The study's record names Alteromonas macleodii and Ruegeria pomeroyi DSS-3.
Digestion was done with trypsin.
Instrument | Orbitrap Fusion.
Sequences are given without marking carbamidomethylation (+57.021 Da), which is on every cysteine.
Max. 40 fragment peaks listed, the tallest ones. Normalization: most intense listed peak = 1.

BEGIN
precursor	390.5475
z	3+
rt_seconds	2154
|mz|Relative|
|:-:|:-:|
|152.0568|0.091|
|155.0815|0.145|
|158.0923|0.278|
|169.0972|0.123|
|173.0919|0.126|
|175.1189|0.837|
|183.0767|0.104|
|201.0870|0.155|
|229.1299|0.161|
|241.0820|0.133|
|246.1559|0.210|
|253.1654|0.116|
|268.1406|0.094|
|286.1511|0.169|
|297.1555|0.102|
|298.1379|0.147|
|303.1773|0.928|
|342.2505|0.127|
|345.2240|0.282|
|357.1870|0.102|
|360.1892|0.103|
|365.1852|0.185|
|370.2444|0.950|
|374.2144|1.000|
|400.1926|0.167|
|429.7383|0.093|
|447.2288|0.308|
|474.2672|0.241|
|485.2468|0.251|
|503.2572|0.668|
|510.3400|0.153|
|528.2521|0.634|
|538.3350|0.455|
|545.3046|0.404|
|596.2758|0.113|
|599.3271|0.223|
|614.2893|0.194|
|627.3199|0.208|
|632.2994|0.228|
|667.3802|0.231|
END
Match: KLGAPAEEAGAR - secure
Calculated monoisotopic mass: 1168.6200 Da | Precursor mass error: +0.5 ppm | Bond coverage: 7 of 11 | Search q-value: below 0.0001 | From protein: Holliday junction branch migration complex subunit RuvB (ruvB, Q5LNT8) | Protein positions: 197-208 | Taxon: Ruegeria pomeroyi
Labelled peaks: y1 +R = 175.1189, y2 +A = 246.1559, y3 +G = 303.1773, y4 +A = 374.2144, y5 +E = 503.2572, y6 +E = 632.2994, b4 = 370.2444, b6 +PA = 538.3350, b7 +E = 667.3802, y1-NH3 = 158.0923, y2-NH3 = 229.1299, y3-NH3 = 286.1511, y4-NH3 = 357.1870, y5-H2O = 485.2468, y6-H2O = 614.2893, a4 = 342.2505, a6 = 510.3400, int. AP = 169.0972, int. AE-CO = 173.0919, int. AE-H2O = 183.0767, int. AE = 201.0870, int. GAPA = 297.1555, int. PAE = 298.1379